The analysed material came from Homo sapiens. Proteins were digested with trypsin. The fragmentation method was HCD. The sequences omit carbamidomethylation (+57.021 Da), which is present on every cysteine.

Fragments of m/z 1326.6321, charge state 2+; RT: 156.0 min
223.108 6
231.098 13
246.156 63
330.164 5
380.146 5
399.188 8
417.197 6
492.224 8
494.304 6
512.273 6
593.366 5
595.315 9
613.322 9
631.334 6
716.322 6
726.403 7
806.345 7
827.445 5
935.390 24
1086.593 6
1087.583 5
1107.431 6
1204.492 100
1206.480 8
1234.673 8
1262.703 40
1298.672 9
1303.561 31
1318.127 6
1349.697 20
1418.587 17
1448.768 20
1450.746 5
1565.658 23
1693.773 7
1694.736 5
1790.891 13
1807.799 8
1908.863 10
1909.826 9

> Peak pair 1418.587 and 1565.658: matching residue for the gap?
Between the peaks lies a gap of 147.071, matching phenylalanine (F), for which the residue mass is 147.068.

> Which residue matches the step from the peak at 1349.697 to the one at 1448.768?
For a gap of 99.071, the match is valine (V), with residue mass 99.068.

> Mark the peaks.
y2 at 246.16; y4 at 492.22; y7 at 806.35; y8 at 935.39; y10 at 1107.43; y11 at 1204.49; y12 at 1303.56; y13 at 1418.59; y14 at 1565.66; y16 at 1807.80; y17 at 1908.86; b2 at 231.10; b3 at 330.16; b4 at 417.20; b6 at 631.33; b11 at 1234.67; b12 at 1349.70; b13 at 1448.77; b4-H2O at 399.19; b5-H2O at 512.27; b6-H2O at 613.32; b7-H2O at 726.40; b8-H2O at 827.45; p-NH3^2 at 1318.13

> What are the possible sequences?
#1 TEVSLTLTNKFDVPGDENAEMDAR (confidence 0.99)

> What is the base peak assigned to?
The annotation at m/z 1204.492 is y11, which stands for the last 11 residues (PGDENAEMDAR), charge 1+.

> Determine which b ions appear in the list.
b2, b3, b4, b6, b11, b12 and b13.